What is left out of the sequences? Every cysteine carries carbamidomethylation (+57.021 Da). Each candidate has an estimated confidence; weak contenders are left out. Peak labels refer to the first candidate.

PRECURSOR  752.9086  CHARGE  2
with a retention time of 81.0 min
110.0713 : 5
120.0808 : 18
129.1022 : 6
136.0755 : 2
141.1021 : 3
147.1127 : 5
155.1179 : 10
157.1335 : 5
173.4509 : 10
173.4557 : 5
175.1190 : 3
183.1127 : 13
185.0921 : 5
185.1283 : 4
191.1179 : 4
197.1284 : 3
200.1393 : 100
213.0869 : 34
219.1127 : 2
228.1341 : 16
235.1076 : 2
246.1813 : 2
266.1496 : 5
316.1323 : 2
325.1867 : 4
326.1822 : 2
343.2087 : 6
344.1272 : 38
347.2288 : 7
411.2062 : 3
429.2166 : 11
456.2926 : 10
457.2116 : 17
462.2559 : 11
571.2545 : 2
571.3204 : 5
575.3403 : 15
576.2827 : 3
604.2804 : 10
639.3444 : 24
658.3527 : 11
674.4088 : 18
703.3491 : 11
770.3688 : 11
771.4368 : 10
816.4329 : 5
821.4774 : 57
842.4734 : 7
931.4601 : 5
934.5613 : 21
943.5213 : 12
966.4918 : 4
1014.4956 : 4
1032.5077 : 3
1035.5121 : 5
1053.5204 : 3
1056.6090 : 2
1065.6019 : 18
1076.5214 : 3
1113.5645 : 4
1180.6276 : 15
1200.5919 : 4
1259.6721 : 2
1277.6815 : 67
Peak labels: 147.1127 -> y1, 246.1813 -> y2, 347.2288 -> y3, 462.2559 -> y4, 575.3403 -> y5, 674.4088 -> y6, 821.4774 -> y7, 934.5613 -> y8, 1065.6019 -> y9, 1180.6276 -> y10, 1277.6815 -> y11, 639.3444 -> y11^2, 228.1341 -> b2, 325.1867 -> b3, 571.2545 -> b5, 129.1022 -> y1-18, 1259.6721 -> y11-18, 200.1393 -> a2, 185.0921 -> PD-28 internal, 213.0869 -> PD internal, 344.1272 -> PDM internal, 457.2116 -> LPDM internal, 604.2804 -> PDMIF internal, 703.3491 -> PDMIFV internal, 120.0808 -> imm. F
Plausible peptides:
- NLPDMIFVIDTVK, almost certain
Calculated mass: 1503.8007 Da
Bonds covered: 11 of 12
Organism: Sulfurospirillum multivorans
Precursor neutral mass: 1503.803 Da
Apparently also in the isolation window: APTQGSVEPVSFITAISDLPAR (3+, m/z 752.74): 175.1190 -> y1, 343.2087 -> y3, 456.2926 -> y4, 571.3204 -> y5, 658.3527 -> y6, 770.3688 -> b8, 771.4368 -> y7, 842.4734 -> y8, 943.5213 -> y9, 966.4918 -> b10, 1053.5204 -> b11, 1056.6090 -> y10, 1200.5919 -> b12

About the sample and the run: The study covers Sulfurospirillum multivorans and Sulfurospirillum cavolei NBRC 109482. Sample details: material: cells; extract: crude extract, short SDS gel cleanup. Digestion: trypsin. Measured on Orbitrap Fusion (HCD).